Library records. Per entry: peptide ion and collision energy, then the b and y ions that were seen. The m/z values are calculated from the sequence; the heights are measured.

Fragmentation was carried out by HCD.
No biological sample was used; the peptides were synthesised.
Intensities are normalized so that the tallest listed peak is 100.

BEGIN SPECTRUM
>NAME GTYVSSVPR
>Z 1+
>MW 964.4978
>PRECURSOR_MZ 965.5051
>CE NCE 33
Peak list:
mass_to_charge = 175.12 intensity = 25 assignment = y(1)
mass_to_charge = 272.17 intensity = 100 assignment = y(2)
mass_to_charge = 322.14 intensity = 35 assignment = b(3)
mass_to_charge = 371.24 intensity = 15 assignment = y(3)
mass_to_charge = 421.21 intensity = 39 assignment = b(4)
mass_to_charge = 458.27 intensity = 13 assignment = y(4)
mass_to_charge = 508.24 intensity = 23 assignment = b(5)
mass_to_charge = 545.30 intensity = 13 assignment = y(5)
mass_to_charge = 595.27 intensity = 20 assignment = b(6)
END SPECTRUM

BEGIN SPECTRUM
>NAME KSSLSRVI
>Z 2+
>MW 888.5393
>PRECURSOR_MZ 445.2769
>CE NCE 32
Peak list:
mass_to_charge = 132.10 intensity = 2 assignment = y(1)
mass_to_charge = 216.13 intensity = 3 assignment = b(2)
mass_to_charge = 330.20 intensity = 2 assignment = b(6)^2+
mass_to_charge = 379.73 intensity = 2 assignment = b(7)^2+
mass_to_charge = 387.27 intensity = 1 assignment = y(3)
mass_to_charge = 474.30 intensity = 10 assignment = y(4)
mass_to_charge = 587.39 intensity = 9 assignment = y(5)
mass_to_charge = 674.42 intensity = 41 assignment = y(6)
mass_to_charge = 761.45 intensity = 100 assignment = y(7)
END SPECTRUM

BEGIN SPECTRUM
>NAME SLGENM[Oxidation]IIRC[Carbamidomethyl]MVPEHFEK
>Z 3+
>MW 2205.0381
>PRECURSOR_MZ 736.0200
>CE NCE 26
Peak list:
mass_to_charge = 147.11 intensity = 12 assignment = y(1)
mass_to_charge = 201.12 intensity = 24 assignment = b(2)
mass_to_charge = 258.14 intensity = 12 assignment = b(3)
mass_to_charge = 560.28 intensity = 12 assignment = y(4)
mass_to_charge = 666.81 intensity = 6 assignment = y(10)^2+
mass_to_charge = 723.36 intensity = 6 assignment = y(11)^2+
mass_to_charge = 786.38 intensity = 53 assignment = y(6)
mass_to_charge = 910.44 intensity = 18 assignment = y(14)^2+
mass_to_charge = 1003.47 intensity = 100 assignment = y(16)^2+
END SPECTRUM

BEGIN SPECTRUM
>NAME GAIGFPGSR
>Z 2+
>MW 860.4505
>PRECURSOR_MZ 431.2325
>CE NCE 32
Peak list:
mass_to_charge = 129.07 intensity = 4 assignment = b(2)
mass_to_charge = 175.12 intensity = 6 assignment = y(1)
mass_to_charge = 208.62 intensity = 8 assignment = y(4)^2+
mass_to_charge = 242.15 intensity = 4 assignment = b(3)
mass_to_charge = 282.15 intensity = 4 assignment = y(5)^2+
mass_to_charge = 299.17 intensity = 5 assignment = b(4)
mass_to_charge = 319.17 intensity = 3 assignment = y(3)
mass_to_charge = 416.23 intensity = 75 assignment = y(4)
mass_to_charge = 563.29 intensity = 17 assignment = y(5)
mass_to_charge = 620.32 intensity = 100 assignment = y(6)
mass_to_charge = 733.40 intensity = 11 assignment = y(7)
END SPECTRUM

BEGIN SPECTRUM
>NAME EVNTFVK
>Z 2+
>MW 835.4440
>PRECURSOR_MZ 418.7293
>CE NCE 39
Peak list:
mass_to_charge = 147.11 intensity = 100 assignment = y(1)
mass_to_charge = 229.12 intensity = 3 assignment = b(2)
mass_to_charge = 246.18 intensity = 78 assignment = y(2)
mass_to_charge = 393.25 intensity = 32 assignment = y(3)
mass_to_charge = 444.21 intensity = 5 assignment = b(4)
mass_to_charge = 494.30 intensity = 18 assignment = y(4)
mass_to_charge = 608.34 intensity = 24 assignment = y(5)
mass_to_charge = 707.41 intensity = 1 assignment = y(6)
END SPECTRUM

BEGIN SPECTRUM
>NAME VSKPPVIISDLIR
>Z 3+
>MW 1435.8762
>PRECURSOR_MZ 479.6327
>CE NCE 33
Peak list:
mass_to_charge = 175.12 intensity = 11 assignment = y(1)
mass_to_charge = 187.11 intensity = 2 assignment = b(2)
mass_to_charge = 255.16 intensity = 3 assignment = b(5)^2+
mass_to_charge = 288.20 intensity = 4 assignment = y(2)
mass_to_charge = 304.69 intensity = 2 assignment = b(6)^2+
mass_to_charge = 358.72 intensity = 1 assignment = y(6)^2+
mass_to_charge = 361.23 intensity = 2 assignment = b(7)^2+
mass_to_charge = 401.29 intensity = 27 assignment = y(3)
mass_to_charge = 412.26 intensity = 3 assignment = b(4)
mass_to_charge = 509.31 intensity = 4 assignment = b(5)
mass_to_charge = 513.32 intensity = 3 assignment = y(9)^2+
mass_to_charge = 516.31 intensity = 20 assignment = y(4)
mass_to_charge = 561.85 intensity = 32 assignment = y(10)^2+
mass_to_charge = 603.35 intensity = 100 assignment = y(5)
mass_to_charge = 608.38 intensity = 31 assignment = b(6)
mass_to_charge = 625.90 intensity = 1 assignment = y(11)^2+
mass_to_charge = 716.43 intensity = 52 assignment = y(6)
mass_to_charge = 721.46 intensity = 23 assignment = b(7)
mass_to_charge = 829.51 intensity = 14 assignment = y(7)
mass_to_charge = 928.58 intensity = 1 assignment = y(8)
mass_to_charge = 1025.64 intensity = 4 assignment = y(9)
mass_to_charge = 1122.69 intensity = 2 assignment = y(10)
END SPECTRUM

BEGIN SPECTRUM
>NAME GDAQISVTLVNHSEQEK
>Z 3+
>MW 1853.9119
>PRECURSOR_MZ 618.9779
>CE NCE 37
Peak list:
mass_to_charge = 147.11 intensity = 42 assignment = y(1)
mass_to_charge = 173.06 intensity = 48 assignment = b(2)
mass_to_charge = 244.09 intensity = 73 assignment = b(3)
mass_to_charge = 276.16 intensity = 21 assignment = y(2)
mass_to_charge = 372.15 intensity = 31 assignment = b(4)
mass_to_charge = 379.18 intensity = 23 assignment = y(6)^2+
mass_to_charge = 404.21 intensity = 14 assignment = y(3)
mass_to_charge = 436.20 intensity = 19 assignment = y(7)^2+
mass_to_charge = 485.73 intensity = 19 assignment = y(8)^2+
mass_to_charge = 533.26 intensity = 18 assignment = y(4)
mass_to_charge = 542.28 intensity = 28 assignment = y(9)^2+
mass_to_charge = 592.80 intensity = 47 assignment = y(10)^2+
mass_to_charge = 620.29 intensity = 61 assignment = y(5)
mass_to_charge = 642.33 intensity = 10 assignment = y(11)^2+
mass_to_charge = 685.85 intensity = 21 assignment = y(12)^2+
mass_to_charge = 742.39 intensity = 9 assignment = y(13)^2+
mass_to_charge = 757.35 intensity = 60 assignment = y(6)
mass_to_charge = 871.39 intensity = 100 assignment = y(7)
mass_to_charge = 970.46 intensity = 83 assignment = y(8)
mass_to_charge = 1083.54 intensity = 35 assignment = y(9)
mass_to_charge = 1184.59 intensity = 55 assignment = y(10)
END SPECTRUM

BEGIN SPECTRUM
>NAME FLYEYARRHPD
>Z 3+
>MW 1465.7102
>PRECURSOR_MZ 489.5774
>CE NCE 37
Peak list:
mass_to_charge = 134.04 intensity = 6 assignment = y(1)
mass_to_charge = 231.10 intensity = 30 assignment = y(2)
mass_to_charge = 261.16 intensity = 4 assignment = b(2)
mass_to_charge = 368.16 intensity = 4 assignment = y(3)
mass_to_charge = 376.20 intensity = 2 assignment = y(6)^2+
mass_to_charge = 457.73 intensity = 18 assignment = y(7)^2+
mass_to_charge = 522.25 intensity = 10 assignment = y(8)^2+
mass_to_charge = 524.26 intensity = 2 assignment = y(4)
mass_to_charge = 603.79 intensity = 100 assignment = y(9)^2+
mass_to_charge = 660.33 intensity = 37 assignment = y(10)^2+
mass_to_charge = 667.34 intensity = 2 assignment = b(10)^2+
END SPECTRUM

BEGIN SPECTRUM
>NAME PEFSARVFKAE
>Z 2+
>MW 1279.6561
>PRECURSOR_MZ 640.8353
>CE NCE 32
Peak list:
mass_to_charge = 148.06 intensity = 17 assignment = y(1)
mass_to_charge = 219.10 intensity = 25 assignment = y(2)
mass_to_charge = 227.10 intensity = 100 assignment = b(2)
mass_to_charge = 344.67 intensity = 3 assignment = b(6)^2+
mass_to_charge = 347.19 intensity = 16 assignment = y(3)
mass_to_charge = 374.17 intensity = 13 assignment = b(3)
mass_to_charge = 394.21 intensity = 5 assignment = b(7)^2+
mass_to_charge = 454.25 intensity = 6 assignment = y(8)^2+
mass_to_charge = 461.20 intensity = 3 assignment = b(4)
mass_to_charge = 467.74 intensity = 5 assignment = b(8)^2+
mass_to_charge = 494.26 intensity = 5 assignment = y(4)
mass_to_charge = 527.79 intensity = 13 assignment = y(9)^2+
mass_to_charge = 531.79 intensity = 36 assignment = b(9)^2+
mass_to_charge = 567.31 intensity = 54 assignment = b(10)^2+
mass_to_charge = 592.31 intensity = 9 assignment = y(10)^2+
mass_to_charge = 593.33 intensity = 1 assignment = y(5)
mass_to_charge = 688.34 intensity = 8 assignment = b(6)
mass_to_charge = 749.43 intensity = 4 assignment = y(6)
mass_to_charge = 787.41 intensity = 7 assignment = b(7)
mass_to_charge = 820.47 intensity = 8 assignment = y(7)
mass_to_charge = 907.50 intensity = 32 assignment = y(8)
mass_to_charge = 934.48 intensity = 15 assignment = b(8)
mass_to_charge = 1054.57 intensity = 56 assignment = y(9)
mass_to_charge = 1062.57 intensity = 14 assignment = b(9)
mass_to_charge = 1133.61 intensity = 1 assignment = b(10)
mass_to_charge = 1183.61 intensity = 26 assignment = y(10)
END SPECTRUM

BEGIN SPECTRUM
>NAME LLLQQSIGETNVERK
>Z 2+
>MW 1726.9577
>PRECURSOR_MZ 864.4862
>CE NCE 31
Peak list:
mass_to_charge = 147.11 intensity = 17 assignment = y(1)
mass_to_charge = 227.18 intensity = 83 assignment = b(2)
mass_to_charge = 303.21 intensity = 17 assignment = y(2)
mass_to_charge = 340.26 intensity = 17 assignment = b(3)
mass_to_charge = 432.26 intensity = 6 assignment = y(3)
mass_to_charge = 468.32 intensity = 17 assignment = b(4)
mass_to_charge = 531.32 intensity = 6 assignment = y(4)
mass_to_charge = 596.38 intensity = 11 assignment = b(5)
mass_to_charge = 630.83 intensity = 11 assignment = y(11)^2+
mass_to_charge = 645.37 intensity = 11 assignment = y(5)
mass_to_charge = 683.41 intensity = 6 assignment = b(6)
mass_to_charge = 694.86 intensity = 22 assignment = y(12)^2+
mass_to_charge = 746.42 intensity = 28 assignment = y(6)
mass_to_charge = 751.40 intensity = 50 assignment = y(13)^2+
mass_to_charge = 807.94 intensity = 6 assignment = y(14)^2+
mass_to_charge = 875.46 intensity = 17 assignment = y(7)
mass_to_charge = 932.48 intensity = 100 assignment = y(8)
mass_to_charge = 1045.56 intensity = 39 assignment = y(9)
mass_to_charge = 1132.60 intensity = 100 assignment = y(10)
mass_to_charge = 1260.65 intensity = 67 assignment = y(11)
mass_to_charge = 1388.71 intensity = 39 assignment = y(12)
mass_to_charge = 1501.80 intensity = 17 assignment = y(13)
END SPECTRUM

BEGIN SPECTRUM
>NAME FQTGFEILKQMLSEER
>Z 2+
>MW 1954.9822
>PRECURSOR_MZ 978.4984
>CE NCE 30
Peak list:
mass_to_charge = 175.12 intensity = 36 assignment = y(1)
mass_to_charge = 276.13 intensity = 82 assignment = b(2)
mass_to_charge = 304.16 intensity = 27 assignment = y(2)
mass_to_charge = 520.24 intensity = 36 assignment = y(4)
mass_to_charge = 633.32 intensity = 36 assignment = y(5)
mass_to_charge = 710.31 intensity = 9 assignment = b(6)
mass_to_charge = 764.36 intensity = 45 assignment = y(6)
mass_to_charge = 790.41 intensity = 36 assignment = y(13)^2+
mass_to_charge = 823.40 intensity = 9 assignment = b(7)
mass_to_charge = 840.93 intensity = 100 assignment = y(14)^2+
mass_to_charge = 892.42 intensity = 91 assignment = y(7)
mass_to_charge = 904.96 intensity = 9 assignment = y(15)^2+
mass_to_charge = 1020.51 intensity = 100 assignment = y(8)
mass_to_charge = 1133.60 intensity = 100 assignment = y(9)
mass_to_charge = 1246.68 intensity = 55 assignment = y(10)
mass_to_charge = 1375.72 intensity = 27 assignment = y(11)
mass_to_charge = 1579.81 intensity = 18 assignment = y(13)
mass_to_charge = 1680.86 intensity = 36 assignment = y(14)
END SPECTRUM

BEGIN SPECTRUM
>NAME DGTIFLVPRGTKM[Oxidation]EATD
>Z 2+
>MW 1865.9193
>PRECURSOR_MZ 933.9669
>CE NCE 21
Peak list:
mass_to_charge = 647.34 intensity = 25 assignment = b(6)
mass_to_charge = 746.41 intensity = 25 assignment = b(7)
mass_to_charge = 816.92 intensity = 50 assignment = b(15)^2+
mass_to_charge = 867.45 intensity = 25 assignment = b(16)^2+
mass_to_charge = 876.45 intensity = 100 assignment = y(16)^2+
mass_to_charge = 1121.53 intensity = 75 assignment = y(10)
END SPECTRUM